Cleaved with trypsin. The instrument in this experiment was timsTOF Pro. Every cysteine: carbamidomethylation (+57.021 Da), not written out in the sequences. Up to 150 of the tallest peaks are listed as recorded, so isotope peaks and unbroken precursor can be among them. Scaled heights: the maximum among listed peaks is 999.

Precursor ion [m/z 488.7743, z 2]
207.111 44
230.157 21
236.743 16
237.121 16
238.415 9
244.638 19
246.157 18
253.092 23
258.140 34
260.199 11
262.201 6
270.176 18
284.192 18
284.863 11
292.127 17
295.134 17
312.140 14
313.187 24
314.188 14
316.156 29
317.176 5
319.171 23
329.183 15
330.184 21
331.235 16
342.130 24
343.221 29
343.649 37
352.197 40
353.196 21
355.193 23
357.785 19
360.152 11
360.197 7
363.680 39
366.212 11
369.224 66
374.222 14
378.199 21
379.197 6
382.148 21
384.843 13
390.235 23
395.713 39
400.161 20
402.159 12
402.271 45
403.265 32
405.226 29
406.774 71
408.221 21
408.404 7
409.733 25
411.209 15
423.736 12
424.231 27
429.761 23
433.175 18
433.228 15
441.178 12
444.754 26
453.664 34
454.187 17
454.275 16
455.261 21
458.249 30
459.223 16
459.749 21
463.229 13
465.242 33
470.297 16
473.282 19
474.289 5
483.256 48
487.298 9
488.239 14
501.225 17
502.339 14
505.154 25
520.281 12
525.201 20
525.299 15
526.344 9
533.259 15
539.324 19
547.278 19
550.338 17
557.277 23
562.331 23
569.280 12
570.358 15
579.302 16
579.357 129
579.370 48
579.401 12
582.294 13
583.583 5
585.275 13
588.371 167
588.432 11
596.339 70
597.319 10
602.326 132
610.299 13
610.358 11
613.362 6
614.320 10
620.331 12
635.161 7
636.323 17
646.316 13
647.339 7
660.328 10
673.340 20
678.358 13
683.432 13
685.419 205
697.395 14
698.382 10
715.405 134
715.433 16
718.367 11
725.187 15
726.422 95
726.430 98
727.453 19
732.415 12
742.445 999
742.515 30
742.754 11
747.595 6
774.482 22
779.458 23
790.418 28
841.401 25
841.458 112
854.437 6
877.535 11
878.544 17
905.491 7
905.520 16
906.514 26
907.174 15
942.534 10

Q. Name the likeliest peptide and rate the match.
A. AYGPSVAALK (0.99)

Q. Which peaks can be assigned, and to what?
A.
260.199  y2
331.235  y3
402.271  y4
588.371  y6
685.419  y7
343.221  y7²⁺
742.445  y8
905.520  y9
292.127  b3
646.316  b7
570.358  y6-H2O
557.277  b6-H2O
207.111  a2
329.183  int(SVAA)

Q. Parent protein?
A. NAD-specific glutamate dehydrogenase GdhZ (gdhZ, A0A0H3C571), residues 1418 to 1427.

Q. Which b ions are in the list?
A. b3 and b7.

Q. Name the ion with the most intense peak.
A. The ion observed at m/z 742.445 is y8. It represents the last 8 residues (GPSVAALK), charge 1+.